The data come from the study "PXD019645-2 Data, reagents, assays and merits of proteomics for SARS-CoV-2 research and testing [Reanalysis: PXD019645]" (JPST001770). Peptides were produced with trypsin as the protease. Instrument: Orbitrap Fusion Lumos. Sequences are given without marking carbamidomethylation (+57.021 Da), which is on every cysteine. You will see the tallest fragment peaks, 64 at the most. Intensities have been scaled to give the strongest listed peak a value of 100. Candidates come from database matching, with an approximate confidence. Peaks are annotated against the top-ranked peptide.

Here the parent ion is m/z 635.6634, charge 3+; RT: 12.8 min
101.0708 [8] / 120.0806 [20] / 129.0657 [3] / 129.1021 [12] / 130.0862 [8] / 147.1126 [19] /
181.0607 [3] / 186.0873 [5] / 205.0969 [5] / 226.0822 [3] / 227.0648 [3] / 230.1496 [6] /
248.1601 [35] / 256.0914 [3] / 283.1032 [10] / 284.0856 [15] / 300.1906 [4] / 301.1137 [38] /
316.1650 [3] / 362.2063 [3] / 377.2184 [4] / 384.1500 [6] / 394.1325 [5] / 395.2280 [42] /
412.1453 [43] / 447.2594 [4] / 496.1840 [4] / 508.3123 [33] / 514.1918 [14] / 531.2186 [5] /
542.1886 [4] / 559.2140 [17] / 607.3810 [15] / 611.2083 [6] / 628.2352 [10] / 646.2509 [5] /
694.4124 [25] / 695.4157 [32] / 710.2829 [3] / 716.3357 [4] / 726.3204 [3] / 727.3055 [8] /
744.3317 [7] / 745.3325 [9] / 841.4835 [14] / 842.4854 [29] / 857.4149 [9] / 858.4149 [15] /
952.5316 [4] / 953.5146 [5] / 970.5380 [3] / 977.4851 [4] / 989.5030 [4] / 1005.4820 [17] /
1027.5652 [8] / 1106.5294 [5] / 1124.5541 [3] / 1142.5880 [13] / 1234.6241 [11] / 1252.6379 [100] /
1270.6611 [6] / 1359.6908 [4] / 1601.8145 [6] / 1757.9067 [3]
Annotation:
m/z 147.1126: y1 +K
m/z 989.5030: y8
m/z 1359.6908: y11 +LQE
m/z 1601.8145: y13 +LE
m/z 1757.9067: y15 +GV
m/z 205.0969: b2 +FG
m/z 129.1021: y1-H2O
m/z 130.0862: y1-NH3
m/z 101.0708: imm. Q
m/z 120.0806: imm. F
Rank 1: FGVLELQEHLDTYNVK [90%]
Modified residues: none
Chemical formula: C87H133N21O27
Mass error: +0.2 ppm
Explained intensity: 12%
Bonds covered: 6 of 15
Precursor neutral mass: 1903.968 Da
Stretches of unproven order: L4-E5, L6-E8, H9-V15